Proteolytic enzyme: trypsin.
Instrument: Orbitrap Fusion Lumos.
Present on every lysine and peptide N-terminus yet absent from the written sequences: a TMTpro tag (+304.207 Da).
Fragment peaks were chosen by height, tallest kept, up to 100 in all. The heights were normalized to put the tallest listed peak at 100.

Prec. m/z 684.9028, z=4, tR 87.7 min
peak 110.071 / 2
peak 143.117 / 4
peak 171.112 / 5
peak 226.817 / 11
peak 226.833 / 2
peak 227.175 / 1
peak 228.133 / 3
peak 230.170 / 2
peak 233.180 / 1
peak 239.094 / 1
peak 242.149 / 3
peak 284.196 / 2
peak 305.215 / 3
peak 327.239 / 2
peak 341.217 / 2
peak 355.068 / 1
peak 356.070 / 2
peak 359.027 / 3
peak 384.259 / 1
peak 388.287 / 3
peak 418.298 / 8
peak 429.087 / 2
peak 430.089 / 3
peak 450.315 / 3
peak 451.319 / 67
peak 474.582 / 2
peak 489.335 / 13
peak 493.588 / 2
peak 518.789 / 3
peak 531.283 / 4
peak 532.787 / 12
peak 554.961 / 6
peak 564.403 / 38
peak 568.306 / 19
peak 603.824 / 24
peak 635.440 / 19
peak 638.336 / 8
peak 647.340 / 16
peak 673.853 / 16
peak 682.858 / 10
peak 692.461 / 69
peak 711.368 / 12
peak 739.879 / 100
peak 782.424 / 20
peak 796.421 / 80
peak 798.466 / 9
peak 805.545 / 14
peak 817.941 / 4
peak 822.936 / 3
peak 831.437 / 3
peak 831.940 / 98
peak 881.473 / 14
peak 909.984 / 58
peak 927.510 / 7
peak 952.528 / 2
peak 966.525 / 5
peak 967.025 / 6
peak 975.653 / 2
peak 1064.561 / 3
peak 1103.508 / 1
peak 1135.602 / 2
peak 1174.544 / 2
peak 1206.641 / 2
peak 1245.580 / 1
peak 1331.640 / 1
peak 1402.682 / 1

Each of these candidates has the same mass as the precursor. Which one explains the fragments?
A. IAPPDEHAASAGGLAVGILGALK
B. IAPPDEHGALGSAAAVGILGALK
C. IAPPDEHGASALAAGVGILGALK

Which one? A, IAPPDEHAASAGGLAVGILGALK. Ion types: b and y; matched: 25 for A, 17 for B and 16 for C.

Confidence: very high, 99%
Labelled peaks: 110.071 immonium H, 143.117 int. GL-CO, 171.112 int. GL, 227.175 int. IL, 228.133 int. GGL, 242.149 int. GLA, 284.196 int. LAV, 305.215 tag ion, 341.217 int. GLAV, 418.298 b1, 451.319 y1, 489.335 b2, 532.787 b7 2+, 564.403 y2, 568.306 b8 2+, 603.824 b9 2+, 635.440 y3, 638.336 b10-H2O 2+, 647.340 b10 2+, 673.853 b11-H2O 2+, 682.858 b11 2+, 692.461 y4, 711.368 b12 2+, 739.879 b13 2+, 796.421 b14 2+, 798.466 b5, 805.545 y5, 822.936 b15-H2O 2+, 831.940 b15 2+, 881.473 b16 2+, 909.984 b17 2+, 927.510 b6, 966.525 b18 2+, 967.025 b18 2+ isotope, 975.653 y7, 1064.561 b7, 1135.602 b8, 1206.641 b9